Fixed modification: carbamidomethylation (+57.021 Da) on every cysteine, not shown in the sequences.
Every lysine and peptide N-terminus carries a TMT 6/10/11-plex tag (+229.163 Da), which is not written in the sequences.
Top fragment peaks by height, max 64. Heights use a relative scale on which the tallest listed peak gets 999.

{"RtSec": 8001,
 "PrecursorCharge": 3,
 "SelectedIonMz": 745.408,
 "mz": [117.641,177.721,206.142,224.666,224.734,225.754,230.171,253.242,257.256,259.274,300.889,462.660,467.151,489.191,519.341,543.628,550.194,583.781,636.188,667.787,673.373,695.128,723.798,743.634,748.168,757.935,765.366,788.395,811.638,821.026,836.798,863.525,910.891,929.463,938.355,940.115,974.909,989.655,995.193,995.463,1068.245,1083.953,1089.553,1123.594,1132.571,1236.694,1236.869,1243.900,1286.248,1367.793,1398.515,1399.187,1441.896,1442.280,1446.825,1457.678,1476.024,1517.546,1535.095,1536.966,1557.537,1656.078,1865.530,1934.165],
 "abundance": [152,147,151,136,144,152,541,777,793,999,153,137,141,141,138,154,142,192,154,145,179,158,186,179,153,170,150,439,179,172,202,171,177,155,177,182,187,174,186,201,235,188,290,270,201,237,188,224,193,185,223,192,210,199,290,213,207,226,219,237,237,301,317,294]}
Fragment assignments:
y5: 863.525
y7: 1123.594
y8: 1236.694
y10: 1446.825
b4: 673.373
b5: 788.395
cleaved tag: 230.171
Likeliest peptide: DQSLDPLIMETETRK (prob. 90%)
Mods: only the fixed ones
Calculated monoisotopic mass: 2233.2030 Da
Backbone bonds with an ion: 5 of 14
Order not shown by the fragments: D1-L4, P6-L7, M9-E10, T11-K15

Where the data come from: The biological material was derived from Mytilus galloprovincialis. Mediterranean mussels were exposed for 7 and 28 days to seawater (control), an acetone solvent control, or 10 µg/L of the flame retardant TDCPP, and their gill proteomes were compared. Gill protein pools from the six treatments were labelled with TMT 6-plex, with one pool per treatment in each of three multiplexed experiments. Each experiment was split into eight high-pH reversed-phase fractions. Experimental condition: run type: fraction series; material: gills; mixed conditions: control, solvent control (acetone) and TDCPP 10 µg/L at 7 and 28 days; extract: high pH reversed-phase peptide fraction; fraction: fraction 3. enzyme=trypsin. These spectra were measured on LTQ Orbitrap Elite.